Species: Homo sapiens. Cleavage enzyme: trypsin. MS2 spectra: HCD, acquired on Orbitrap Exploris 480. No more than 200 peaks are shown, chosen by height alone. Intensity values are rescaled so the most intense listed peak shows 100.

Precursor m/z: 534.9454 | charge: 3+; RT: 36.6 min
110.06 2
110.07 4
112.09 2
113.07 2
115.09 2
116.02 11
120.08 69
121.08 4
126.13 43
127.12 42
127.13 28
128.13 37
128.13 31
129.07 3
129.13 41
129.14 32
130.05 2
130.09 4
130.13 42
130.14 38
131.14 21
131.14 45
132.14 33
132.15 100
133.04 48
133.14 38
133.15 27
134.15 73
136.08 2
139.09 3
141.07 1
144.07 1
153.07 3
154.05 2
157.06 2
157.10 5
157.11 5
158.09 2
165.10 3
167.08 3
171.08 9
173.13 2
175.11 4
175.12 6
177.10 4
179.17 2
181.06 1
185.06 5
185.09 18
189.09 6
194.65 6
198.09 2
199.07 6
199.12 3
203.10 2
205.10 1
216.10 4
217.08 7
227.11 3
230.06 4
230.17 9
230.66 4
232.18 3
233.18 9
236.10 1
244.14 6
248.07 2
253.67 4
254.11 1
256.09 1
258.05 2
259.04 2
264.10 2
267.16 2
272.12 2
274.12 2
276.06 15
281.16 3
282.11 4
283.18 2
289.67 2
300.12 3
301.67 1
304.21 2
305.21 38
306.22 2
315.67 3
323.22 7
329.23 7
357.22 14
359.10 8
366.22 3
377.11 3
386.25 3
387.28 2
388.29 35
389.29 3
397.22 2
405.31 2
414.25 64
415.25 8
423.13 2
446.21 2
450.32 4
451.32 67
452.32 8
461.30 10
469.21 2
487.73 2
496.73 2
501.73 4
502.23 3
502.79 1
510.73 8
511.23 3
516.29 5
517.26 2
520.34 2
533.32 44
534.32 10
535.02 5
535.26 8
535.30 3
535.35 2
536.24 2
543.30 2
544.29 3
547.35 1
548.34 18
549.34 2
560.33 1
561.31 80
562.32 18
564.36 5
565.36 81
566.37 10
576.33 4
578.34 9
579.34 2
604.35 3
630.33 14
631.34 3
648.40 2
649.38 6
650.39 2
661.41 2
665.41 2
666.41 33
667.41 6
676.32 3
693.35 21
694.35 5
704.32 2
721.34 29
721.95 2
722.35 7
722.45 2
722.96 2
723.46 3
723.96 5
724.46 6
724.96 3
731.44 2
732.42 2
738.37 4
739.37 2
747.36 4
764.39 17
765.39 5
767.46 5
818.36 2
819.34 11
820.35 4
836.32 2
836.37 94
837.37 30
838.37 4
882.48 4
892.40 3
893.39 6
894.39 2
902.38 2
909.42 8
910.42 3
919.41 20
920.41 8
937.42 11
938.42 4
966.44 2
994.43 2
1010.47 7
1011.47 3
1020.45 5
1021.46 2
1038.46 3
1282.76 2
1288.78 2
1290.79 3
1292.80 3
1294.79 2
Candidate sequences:
1. RSLGFC(cam)DTTNK(tmtpro)	99%
Modifications: carbamidomethylation on C6 and a TMTpro tag on K11
Formula: C61[13C]7H112N18[15N]2O22S
Explained intensity: 81%
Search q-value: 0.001
Source protein: Complement C1q subcomponent subunit A (C1QA, P02745)
Protein positions: 185-195
Measured neutral mass: 1601.814 Da
Peak identities:
ion	m/z
R-NH3 immonium	112.09
F immonium	120.08
F immonium 13C	121.08
reporter ion	126.13
reporter ion	127.12
reporter ion	127.13
reporter ion	128.13
reporter ion	128.13
reporter ion	129.13
reporter ion	129.14
reporter ion	130.13
reporter ion	130.14
reporter ion	131.14
reporter ion	131.14
reporter ion	132.14
reporter ion	132.15
C(cam) immonium	133.04
reporter ion	133.14
reporter ion	133.15
reporter ion	134.15
internal-TT-CO	175.11
internal-GF-CO	177.10
internal-TT-H2O	185.09
internal-DT-CO	189.09
internal-TN-H2O	198.09
internal-DT-H2O	199.07
internal-TT	203.10
internal-GF	205.10
internal-TN	216.10
internal-DT	217.08
b2-NH3	227.11
b2	244.14
internal-C(cam)D-CO	248.07
internal-C(cam)D	276.06
b5++	281.16
y2++	283.18
whole tag	305.21
whole tag 13C	306.22
a3	329.23
b3	357.22
internal-C(cam)DT-H2O	359.10
internal-C(cam)DT	377.11
a4	386.25
b4-NH3	397.22
b4	414.25
b4 13C	415.25
internal-FC(cam)D	423.13
y1	451.32
y1 13C	452.32
b8++	469.21
b9-H2O++	510.73
b9-H2O++ 13C	511.23
a5	533.32
a5 13C	534.32
b5-H2O	543.30
b5-NH3	544.29
y2-H2O	547.35
y2-NH3	548.34
y2-NH3 13C	549.34
b5	561.31
b5 13C	562.32
y2	565.36
y2 13C	566.37
y3-H2O	648.40
y3-NH3	649.38
y3-NH3 13C	650.39
y3	666.41
y3 13C	667.41
a6	693.35
a6 13C	694.35
b6-NH3	704.32
b6	721.34
b6 13C	722.35
y4	767.46
b7-H2O	818.36
b7-NH3	819.34
b7-NH3 13C	820.35
b7	836.37
b7 13C	837.37
b7 13C2	838.37
y5	882.48
a8	909.42
a8 13C	910.42
b8-H2O	919.41
b8-H2O 13C	920.41
b8	937.42
b8 13C	938.42
a9	1010.47
a9 13C	1011.47
b9-H2O	1020.45
b9-H2O 13C	1021.46
b9	1038.46